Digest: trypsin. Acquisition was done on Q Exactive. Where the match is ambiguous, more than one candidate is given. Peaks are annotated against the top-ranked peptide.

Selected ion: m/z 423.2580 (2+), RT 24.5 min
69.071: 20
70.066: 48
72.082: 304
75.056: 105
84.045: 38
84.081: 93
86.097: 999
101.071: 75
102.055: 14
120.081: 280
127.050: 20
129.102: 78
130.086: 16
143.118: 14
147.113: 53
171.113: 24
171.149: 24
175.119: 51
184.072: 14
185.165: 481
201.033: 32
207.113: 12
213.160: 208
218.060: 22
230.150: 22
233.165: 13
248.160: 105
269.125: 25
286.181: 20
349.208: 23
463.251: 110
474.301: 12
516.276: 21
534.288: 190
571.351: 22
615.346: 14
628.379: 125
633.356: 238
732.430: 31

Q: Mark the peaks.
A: 147.113 is y1 +K | 248.160 is y2 +T | 349.208 is y3 +T | 463.251 is y5 +GG | 534.288 is y6 +A | 633.356 is y7 +V | 732.430 is y8 +V | 213.160 is b2 +IV | 129.102 is y1-H2O | 130.086 is y1-NH3 | 230.150 is y2-H2O | 516.276 is y6-H2O | 615.346 is y7-H2O | 185.165 is a2 | 143.118 is internal VA-CO | 171.113 is internal VA | 72.082 is imm(V) | 84.081 is imm(K-NH3) | 86.097 is imm(L/I)

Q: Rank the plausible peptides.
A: IVVAGGTTK (confidence 0.99)

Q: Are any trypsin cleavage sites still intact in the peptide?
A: Count: 0.

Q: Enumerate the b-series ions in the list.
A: b2.

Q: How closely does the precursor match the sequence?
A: Calculation gives m/z 423.2582, hence an error of -0.4 ppm.